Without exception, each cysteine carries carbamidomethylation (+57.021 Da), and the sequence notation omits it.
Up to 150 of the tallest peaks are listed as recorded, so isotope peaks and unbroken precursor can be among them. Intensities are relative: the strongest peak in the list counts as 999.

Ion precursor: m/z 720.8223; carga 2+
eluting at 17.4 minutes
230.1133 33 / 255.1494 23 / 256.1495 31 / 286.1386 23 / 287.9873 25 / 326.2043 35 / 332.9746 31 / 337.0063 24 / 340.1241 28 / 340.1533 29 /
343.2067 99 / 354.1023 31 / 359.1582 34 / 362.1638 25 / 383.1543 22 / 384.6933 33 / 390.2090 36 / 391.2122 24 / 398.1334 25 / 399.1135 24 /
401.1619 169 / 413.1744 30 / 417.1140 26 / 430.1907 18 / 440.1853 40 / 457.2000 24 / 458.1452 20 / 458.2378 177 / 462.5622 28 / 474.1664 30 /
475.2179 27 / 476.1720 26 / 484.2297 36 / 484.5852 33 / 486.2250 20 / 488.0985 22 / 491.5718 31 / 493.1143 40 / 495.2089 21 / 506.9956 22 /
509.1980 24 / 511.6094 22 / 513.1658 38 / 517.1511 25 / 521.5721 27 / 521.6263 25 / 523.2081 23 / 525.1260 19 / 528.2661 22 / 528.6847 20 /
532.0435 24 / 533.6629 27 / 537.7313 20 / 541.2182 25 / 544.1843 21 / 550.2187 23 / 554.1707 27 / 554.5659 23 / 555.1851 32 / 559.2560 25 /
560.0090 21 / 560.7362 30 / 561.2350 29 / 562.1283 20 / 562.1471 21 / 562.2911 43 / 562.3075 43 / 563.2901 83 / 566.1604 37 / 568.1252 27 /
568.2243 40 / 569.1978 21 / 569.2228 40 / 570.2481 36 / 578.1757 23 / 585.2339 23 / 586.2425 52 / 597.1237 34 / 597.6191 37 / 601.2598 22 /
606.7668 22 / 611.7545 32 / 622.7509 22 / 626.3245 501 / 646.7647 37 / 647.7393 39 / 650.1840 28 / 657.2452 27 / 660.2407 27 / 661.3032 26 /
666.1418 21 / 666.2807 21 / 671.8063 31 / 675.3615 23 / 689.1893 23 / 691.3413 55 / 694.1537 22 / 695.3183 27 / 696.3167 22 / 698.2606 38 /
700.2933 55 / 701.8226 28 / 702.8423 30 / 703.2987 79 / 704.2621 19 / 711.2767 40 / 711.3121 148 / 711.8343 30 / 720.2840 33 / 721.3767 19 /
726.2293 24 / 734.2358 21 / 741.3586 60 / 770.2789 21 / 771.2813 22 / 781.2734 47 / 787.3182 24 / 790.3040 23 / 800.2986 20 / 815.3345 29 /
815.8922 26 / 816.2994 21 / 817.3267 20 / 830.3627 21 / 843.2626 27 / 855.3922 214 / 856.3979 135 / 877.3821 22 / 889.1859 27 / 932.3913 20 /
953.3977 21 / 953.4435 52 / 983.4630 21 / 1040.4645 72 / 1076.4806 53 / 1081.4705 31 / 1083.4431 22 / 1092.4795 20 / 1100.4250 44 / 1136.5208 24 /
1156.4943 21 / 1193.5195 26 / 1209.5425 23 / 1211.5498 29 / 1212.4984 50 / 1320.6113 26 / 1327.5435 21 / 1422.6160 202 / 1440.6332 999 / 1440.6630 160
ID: LDGDGQNDPADAPR (very strong)
PTMs: none
Calculated monoisotopic mass: 1439.6277 Da
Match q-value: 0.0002
Protein's organism: Caulobacter vibrioides
Measured neutral mass: 1439.630 Da
Termini: one end was not made by the enzyme
Order not fixed by the main ion series: P9-A10, A12-R14
Assigned peaks:
ion	m/z
b3	286.1386
y3	343.2067
b4-H2O	383.1543
b4	401.1619
b5-H2O	440.1853
y4	458.2378
b6-H2O	568.2243
b6-NH3	569.2228
b6	586.2425
y12^2	606.7668
y6	626.3245
b7	700.2933
y7	741.3586
y8	855.3922
y8 13C	856.3979
y9	983.4630
y10	1040.4645
y12	1212.4984
y13	1327.5435
precursor	1440.6332

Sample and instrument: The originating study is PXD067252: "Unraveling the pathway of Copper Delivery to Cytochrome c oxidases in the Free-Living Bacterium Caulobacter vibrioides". Sample source (organism): Caulobacter vibrioides NA1000. The sample: strain: NA1000; material: whole cells. Proteolysis was carried out with trypsin. Instrument = timsTOF Pro.